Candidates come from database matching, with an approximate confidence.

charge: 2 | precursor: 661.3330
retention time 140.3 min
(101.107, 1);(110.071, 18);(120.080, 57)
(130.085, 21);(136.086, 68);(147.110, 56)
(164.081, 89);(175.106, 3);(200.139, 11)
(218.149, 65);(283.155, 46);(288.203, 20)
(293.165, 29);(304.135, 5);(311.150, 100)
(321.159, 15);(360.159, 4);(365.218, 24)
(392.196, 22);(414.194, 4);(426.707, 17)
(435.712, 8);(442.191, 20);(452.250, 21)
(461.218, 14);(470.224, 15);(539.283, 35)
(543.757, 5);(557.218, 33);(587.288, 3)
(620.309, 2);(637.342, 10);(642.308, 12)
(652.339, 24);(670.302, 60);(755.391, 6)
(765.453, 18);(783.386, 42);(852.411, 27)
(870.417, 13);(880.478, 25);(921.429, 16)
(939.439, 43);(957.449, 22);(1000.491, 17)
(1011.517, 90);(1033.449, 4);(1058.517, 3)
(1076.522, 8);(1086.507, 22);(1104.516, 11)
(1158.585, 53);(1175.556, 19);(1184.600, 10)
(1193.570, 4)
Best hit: [Delta:H(2)C(2)]-HFMDLISSFAK, probability 0.70
Fragment matches:
  101.107 imm(K)
  110.071 imm(H)
  120.080 imm(F)
  130.085 y1-NH3
  136.086 a1
  164.081 b1
  200.139 y2-H2O
  218.149 y2
  283.155 a2
  311.150 b2
  360.159 internal-MDL
  365.218 y3
  392.196 b6++
  414.194 a3
  426.707 b7-H2O++
  435.712 b7++
  442.191 b3
  452.250 y4
  470.224 b8-H2O++
  539.283 y5
  543.757 b9-H2O++
  557.218 b4
  642.308 a5
  670.302 b5
  755.391 a6
  765.453 y7
  783.386 b6
  852.411 b7-H2O
  870.417 b7
  880.478 y8
  939.439 b8-H2O
  957.449 b8
  1011.517 y9
  1076.522 a9
  1086.507 b9-H2O
  1104.516 b9
  1158.585 y10
  1175.556 b10

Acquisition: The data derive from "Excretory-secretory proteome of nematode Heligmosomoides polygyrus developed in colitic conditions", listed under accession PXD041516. This sample is of Heligmosomoides polygyrus bakeri origin. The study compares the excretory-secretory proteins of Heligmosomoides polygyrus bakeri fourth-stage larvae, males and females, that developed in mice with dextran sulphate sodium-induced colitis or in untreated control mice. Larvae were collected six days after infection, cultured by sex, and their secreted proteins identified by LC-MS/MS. Sample details: material: excretory-secretory products; time: L4 stage (6 days post infection). Proteolysis was carried out with trypsin. Mass spectrometer used: LTQ Orbitrap Elite.